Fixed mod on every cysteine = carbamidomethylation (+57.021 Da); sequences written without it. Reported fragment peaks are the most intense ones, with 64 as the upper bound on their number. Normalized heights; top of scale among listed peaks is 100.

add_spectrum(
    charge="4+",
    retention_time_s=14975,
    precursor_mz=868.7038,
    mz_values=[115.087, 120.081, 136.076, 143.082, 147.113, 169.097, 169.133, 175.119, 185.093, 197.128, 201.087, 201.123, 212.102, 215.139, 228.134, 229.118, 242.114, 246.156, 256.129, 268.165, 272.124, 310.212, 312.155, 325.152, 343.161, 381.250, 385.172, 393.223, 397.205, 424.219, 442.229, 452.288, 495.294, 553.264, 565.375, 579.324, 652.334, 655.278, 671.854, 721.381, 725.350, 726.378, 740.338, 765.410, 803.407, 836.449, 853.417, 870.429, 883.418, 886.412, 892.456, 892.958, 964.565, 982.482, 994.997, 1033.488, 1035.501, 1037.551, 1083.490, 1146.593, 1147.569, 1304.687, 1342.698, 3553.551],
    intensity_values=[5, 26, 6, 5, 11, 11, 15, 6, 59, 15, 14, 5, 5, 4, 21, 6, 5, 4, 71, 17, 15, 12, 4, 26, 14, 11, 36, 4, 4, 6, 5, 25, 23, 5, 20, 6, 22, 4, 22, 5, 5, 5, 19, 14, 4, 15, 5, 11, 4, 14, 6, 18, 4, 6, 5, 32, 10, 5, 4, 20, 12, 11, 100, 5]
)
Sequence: (ac)-AAAEPAVLALPNSGAGGAGAPSGTVPVLFCFSVFAR, 99%
PTMs: acetylation on the N-terminus
Chemical formula: C157H243N41O46S
Mass error: +5.9 ppm
Intensity explained: 76%
Cleavages seen: 18 of 35
Protein: Isochorismatase domain-containing protein 1 (ISOC1, Q96CN7)
Neutral mass: 3470.786 Da
Order not fixed by the main ion series: A1-A2, P5-A6, L10-G14, A15-A20, P21-T24, P26-V27, C30-F31, S32-V33
Peaks accounted for:
int. AA-CO: 115.087
F immonium: 120.081
int. AA: 143.082
int. PA: 169.097
int. VP-CO: 169.133
y1: 175.119
b2: 185.093
int. VP: 197.128
int. AE: 201.087
int. TV: 201.123
int. PN: 212.102
a3: 228.134
int. PSG: 242.114
y2: 246.156
b3: 256.129
int. PAV: 268.165
int. AAE: 272.124
int. PVL: 310.212
int. PSGT: 343.161
int. PAVL: 381.250
b4: 385.172
y3: 393.223
int. EPAV: 397.205
int. PSGTV: 442.229
int. PAVLA: 452.288
b6: 553.264
y5: 579.324
b7: 652.334
y11++: 671.854
y12++: 721.381
b8: 765.410
b9: 836.449
y7: 886.412
y16++: 892.456
y8: 1033.488
y9: 1146.593
y24-H2O++: 1147.569
b14: 1304.687
y11: 1342.698

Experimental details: Derived from Homo sapiens. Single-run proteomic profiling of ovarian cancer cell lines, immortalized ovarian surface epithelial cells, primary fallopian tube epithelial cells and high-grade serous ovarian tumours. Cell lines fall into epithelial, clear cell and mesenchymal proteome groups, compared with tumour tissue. Experimental condition: material: cell line; strain: SKOV3IP1. Protease: trypsin. MS2 fragmentation method: HCD.